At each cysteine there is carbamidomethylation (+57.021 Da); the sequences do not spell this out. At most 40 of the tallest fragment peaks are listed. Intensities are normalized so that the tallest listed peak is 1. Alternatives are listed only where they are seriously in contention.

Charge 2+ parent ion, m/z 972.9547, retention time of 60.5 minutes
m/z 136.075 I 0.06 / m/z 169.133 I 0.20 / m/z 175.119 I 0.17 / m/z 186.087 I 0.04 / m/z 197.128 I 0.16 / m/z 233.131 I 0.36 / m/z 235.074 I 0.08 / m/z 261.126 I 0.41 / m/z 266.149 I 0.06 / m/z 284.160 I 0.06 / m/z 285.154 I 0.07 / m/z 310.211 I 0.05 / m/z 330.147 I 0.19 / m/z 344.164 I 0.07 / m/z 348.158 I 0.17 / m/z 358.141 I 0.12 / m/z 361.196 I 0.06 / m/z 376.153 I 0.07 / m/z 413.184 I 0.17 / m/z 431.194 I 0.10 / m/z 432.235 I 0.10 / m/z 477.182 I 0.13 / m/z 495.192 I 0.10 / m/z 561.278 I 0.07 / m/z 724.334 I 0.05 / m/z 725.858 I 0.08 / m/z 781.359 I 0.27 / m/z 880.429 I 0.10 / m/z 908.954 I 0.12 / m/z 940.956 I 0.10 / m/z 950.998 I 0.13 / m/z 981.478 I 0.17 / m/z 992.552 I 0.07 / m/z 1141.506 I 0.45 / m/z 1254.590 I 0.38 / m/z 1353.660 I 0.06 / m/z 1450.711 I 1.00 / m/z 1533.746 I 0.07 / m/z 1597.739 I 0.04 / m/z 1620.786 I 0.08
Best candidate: M(ox)LSM(ox)PVICTVGYEAWR
Conf.: confident, 99%
Mods: oxidation on M1 and oxidation on M4
Error: +0.2 ppm
Cleavages seen: 14 of 15
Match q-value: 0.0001
Precursor neutral mass: 1943.895 Da
Order not shown by the fragments: M1-L2
Ions assigned:
136.075	immonium Y
175.119	y1
197.128	b2-CH4SO
233.131	a2
235.074	internal SM(ox)
261.126	b2
284.160	b3-CH4SO
310.211	internal PVI
330.147	b3-H2O
344.164	internal M(ox)PV
348.158	b3
361.196	y2
431.194	b4-CH4SO
432.235	y3
477.182	b4-H2O
495.192	b4
561.278	y4
724.334	y5
725.858	y12^2+
781.359	y6
880.429	y7
940.956	p-CH4SO^2+
981.478	y8
1141.506	y9
1254.590	y10
1353.660	y11
1450.711	y12
1533.746	y13-CH4SO
1597.739	y13
1620.786	y14-CH4SO

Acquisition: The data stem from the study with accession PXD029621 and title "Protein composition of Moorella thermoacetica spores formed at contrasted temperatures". Organism of origin: Moorella thermoacetica ATCC 39073. The sample: strain: ATCC 39073; material: spores; treatment: sporulation at 55 °C; medium: meat liver agar; extract: total spore protein extract. Digestion was done with trypsin. Fragmentation: HCD; instrument: Exactive Plus.